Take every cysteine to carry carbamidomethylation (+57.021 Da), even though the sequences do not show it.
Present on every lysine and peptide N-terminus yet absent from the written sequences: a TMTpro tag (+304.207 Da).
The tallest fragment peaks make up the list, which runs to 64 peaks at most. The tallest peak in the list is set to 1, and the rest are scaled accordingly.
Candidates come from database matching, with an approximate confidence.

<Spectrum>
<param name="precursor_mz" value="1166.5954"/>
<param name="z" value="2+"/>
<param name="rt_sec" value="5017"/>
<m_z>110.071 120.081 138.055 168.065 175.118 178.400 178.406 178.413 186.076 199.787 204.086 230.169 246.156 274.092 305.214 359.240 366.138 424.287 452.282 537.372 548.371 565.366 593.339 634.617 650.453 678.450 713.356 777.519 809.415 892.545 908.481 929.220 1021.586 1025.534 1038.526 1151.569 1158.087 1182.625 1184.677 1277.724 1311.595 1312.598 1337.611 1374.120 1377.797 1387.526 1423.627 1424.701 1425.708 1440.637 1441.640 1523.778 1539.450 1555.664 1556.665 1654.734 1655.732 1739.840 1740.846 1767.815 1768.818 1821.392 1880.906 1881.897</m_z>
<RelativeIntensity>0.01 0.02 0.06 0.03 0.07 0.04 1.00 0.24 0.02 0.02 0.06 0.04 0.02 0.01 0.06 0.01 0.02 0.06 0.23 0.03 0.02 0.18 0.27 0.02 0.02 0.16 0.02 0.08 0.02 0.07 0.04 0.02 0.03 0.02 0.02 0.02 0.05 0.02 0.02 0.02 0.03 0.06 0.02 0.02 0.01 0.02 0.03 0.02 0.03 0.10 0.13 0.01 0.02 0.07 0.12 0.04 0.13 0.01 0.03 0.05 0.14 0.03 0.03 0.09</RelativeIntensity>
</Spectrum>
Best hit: FILVDECNEVTDYAIAR, confident
PTMs: only the fixed ones | Chemical formula: C97[13C]7H163N23[15N]2O33S | Calculated mass: 2331.1741 Da | Error: +0.9 ppm | Intensity explained: 48% | Bonds covered: 13 of 16 | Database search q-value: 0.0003 | Source protein: DNA replication licensing factor MCM6 (MCM6, Q14566) | Position in protein: 534-550 | Protein's organism: Homo sapiens | Cleavage: one end was not made by the enzyme | Stretches of unproven order: N8-E9, T11-D12, Y13-A14
Marked peaks: 120.081 [F immonium], 175.118 [y1], 246.156 [y2], 305.214 [tag ion], 359.240 [y3], 424.287 [a1], 452.282 [b1], 537.372 [a2], 565.366 [b2], 593.339 [y5], 650.453 [a3], 678.450 [b3], 777.519 [b4], 809.415 [y7], 892.545 [b5], 908.481 [y8], 1021.586 [b6], 1151.569 [y10], 1158.087 [precursor-NH3++], 1311.595 [y11], 1424.701 [b9], 1425.708 [b9 isotope], 1440.637 [y12], 1441.640 [y12 isotope], 1523.778 [b10], 1555.664 [y13], 1556.665 [y13 isotope], 1654.734 [y14], 1739.840 [b12], 1740.846 [b12 isotope], 1767.815 [y15], 1880.906 [y16]

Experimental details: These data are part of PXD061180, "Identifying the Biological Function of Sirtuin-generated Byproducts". The analysed material came from Homo sapiens. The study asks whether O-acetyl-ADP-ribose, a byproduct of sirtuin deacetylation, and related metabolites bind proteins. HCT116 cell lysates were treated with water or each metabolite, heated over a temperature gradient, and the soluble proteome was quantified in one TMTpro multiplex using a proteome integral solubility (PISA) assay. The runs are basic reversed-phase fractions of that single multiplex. Proteins were cut into peptides with trypsin. Spectra were acquired by HCD fragmentation; the instrument was Orbitrap Fusion Lumos.